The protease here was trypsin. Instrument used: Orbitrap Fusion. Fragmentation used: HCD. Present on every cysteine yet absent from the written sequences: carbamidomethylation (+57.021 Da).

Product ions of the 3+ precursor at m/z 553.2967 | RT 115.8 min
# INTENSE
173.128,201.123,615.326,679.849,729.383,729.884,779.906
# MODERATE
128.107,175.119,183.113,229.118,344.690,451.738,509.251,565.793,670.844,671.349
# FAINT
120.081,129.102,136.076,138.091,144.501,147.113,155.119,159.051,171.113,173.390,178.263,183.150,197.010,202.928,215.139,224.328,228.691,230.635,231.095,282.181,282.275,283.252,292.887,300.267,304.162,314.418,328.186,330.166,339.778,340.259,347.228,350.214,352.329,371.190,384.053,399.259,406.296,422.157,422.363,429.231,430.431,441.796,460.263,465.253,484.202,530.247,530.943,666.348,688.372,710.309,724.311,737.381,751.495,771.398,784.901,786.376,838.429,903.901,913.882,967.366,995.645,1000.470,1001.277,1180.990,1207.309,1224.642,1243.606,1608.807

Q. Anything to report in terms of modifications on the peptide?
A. The answer is no.

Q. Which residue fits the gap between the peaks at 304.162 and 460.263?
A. gap=156.101; residue=arginine (R); residue mass=156.101

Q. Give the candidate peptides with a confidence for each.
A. VTVEVLDVDLDRER
Confidence: 0.99

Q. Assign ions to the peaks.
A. {"175.119": "y1", "304.162": "y2", "460.263": "y3", "230.635": "y3 2+", "688.372": "y5", "344.690": "y5 2+", "451.738": "y7 2+", "509.251": "y8 2+", "565.793": "y9 2+", "615.326": "y10 2+", "679.849": "y11 2+", "729.383": "y12 2+", "779.906": "y13 2+", "201.123": "b2", "429.231": "b4", "671.349": "y5-NH3", "786.376": "y6-NH3", "1000.470": "y8-NH3", "670.844": "y11-H2O 2+", "771.398": "y13-NH3 2+", "183.113": "b2-H2O", "282.181": "b3-H2O", "173.128": "a2", "229.118": "internal VE", "328.186": "internal VEV", "330.166": "internal TVE", "729.884": "y12 2+ isotope"}

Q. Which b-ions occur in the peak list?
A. b2 and b4.

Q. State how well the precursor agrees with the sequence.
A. Since the calculated m/z is 553.2967, the error works out to 0.0 ppm.